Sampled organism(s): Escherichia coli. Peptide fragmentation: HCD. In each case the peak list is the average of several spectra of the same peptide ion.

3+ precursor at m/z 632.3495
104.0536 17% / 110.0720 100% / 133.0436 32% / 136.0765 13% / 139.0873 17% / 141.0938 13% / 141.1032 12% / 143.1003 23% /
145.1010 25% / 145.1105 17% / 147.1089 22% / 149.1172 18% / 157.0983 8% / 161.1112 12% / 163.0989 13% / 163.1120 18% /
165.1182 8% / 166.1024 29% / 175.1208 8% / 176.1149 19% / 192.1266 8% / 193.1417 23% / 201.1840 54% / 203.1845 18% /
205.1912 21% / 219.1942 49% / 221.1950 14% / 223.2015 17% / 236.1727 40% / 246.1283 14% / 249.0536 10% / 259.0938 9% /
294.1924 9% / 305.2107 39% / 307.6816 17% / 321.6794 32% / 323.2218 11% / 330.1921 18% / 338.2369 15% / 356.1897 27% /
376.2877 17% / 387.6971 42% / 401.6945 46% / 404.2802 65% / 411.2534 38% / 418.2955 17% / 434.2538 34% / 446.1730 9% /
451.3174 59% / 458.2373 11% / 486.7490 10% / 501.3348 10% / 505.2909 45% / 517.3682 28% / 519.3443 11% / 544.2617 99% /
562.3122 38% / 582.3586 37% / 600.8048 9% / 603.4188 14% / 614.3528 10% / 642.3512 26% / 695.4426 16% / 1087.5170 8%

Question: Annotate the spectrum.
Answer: y1 +K(+304.21) at 451.3174, y2 +M at 582.3586, y3 +L at 695.4426, b1 +(+304.21)-E at 434.2538, b2 +A at 505.2909, b3 +H at 642.3512, b3(2+) at 321.6794, b4(2+) +C(+57.02) at 401.6945, b5(2+) +L at 458.2373, b6(2+) +G at 486.7490, b7 +D at 1087.5170, b7(2+) at 544.2617, b8(2+) +L at 600.8048, a3 at 614.3528, C(+57.02)LGD internal at 446.1730, Imm-M at 104.0536, Imm-H at 110.0720, Imm-C(cam) at 133.0436, whole tag at 305.2107

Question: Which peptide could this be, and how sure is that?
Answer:
#1 (+304.21)-EAHC(+57.02)LGDLLMK(+304.21) [very high, 99%]

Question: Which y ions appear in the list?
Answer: y1, y2 and y3.